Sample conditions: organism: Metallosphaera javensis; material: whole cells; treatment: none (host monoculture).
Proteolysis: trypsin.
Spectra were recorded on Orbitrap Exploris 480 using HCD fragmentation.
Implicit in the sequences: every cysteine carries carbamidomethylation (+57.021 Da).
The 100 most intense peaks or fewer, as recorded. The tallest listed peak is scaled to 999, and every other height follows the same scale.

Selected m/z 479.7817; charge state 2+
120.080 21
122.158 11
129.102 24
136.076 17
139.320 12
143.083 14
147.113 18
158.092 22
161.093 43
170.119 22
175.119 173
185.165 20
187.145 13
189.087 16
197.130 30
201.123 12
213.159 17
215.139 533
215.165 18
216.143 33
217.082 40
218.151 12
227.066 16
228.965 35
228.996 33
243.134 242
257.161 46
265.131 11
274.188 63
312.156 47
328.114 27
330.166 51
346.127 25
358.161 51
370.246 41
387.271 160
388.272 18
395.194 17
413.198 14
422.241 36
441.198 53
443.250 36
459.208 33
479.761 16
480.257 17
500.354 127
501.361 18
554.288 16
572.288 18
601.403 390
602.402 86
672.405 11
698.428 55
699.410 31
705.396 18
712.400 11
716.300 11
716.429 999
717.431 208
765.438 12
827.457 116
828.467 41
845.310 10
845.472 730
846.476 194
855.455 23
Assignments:
y1 +R 175.119
y2 +V 274.188
y3 +L 387.271
y4 +I 500.354
y5 +T 601.403
y6 +D 716.429
y7 +E 845.472
b2 +IE 243.134
b3 +D 358.161
b4 +T 459.208
b5 +I 572.288
y1-17 158.092
y2-17 257.161
y3-17 370.246
y6-17 699.410
y7-18 827.457
b4-18 441.198
b5-18 554.288
a2 215.139
a3 330.166
int LV-28 185.165
int DT-28 189.087
int LV 213.159
int DT 217.082
int EDT-18 328.114
int EDT 346.127
int DTIL 443.250
a2 isotope 216.143
y3 isotope 388.272
y4 isotope 501.361
y5 isotope 602.402
y6 isotope 717.431
y7-18 isotope 828.467
y7 isotope 846.476
Proposed sequence: IEDTILVR
Probability: 99%
Formula: C42H75N11O14
Monoisotopic mass: 957.5495 Da
Precursor error: -0.7 ppm
Explained intensity: 88%
Bond coverage: 7 of 7
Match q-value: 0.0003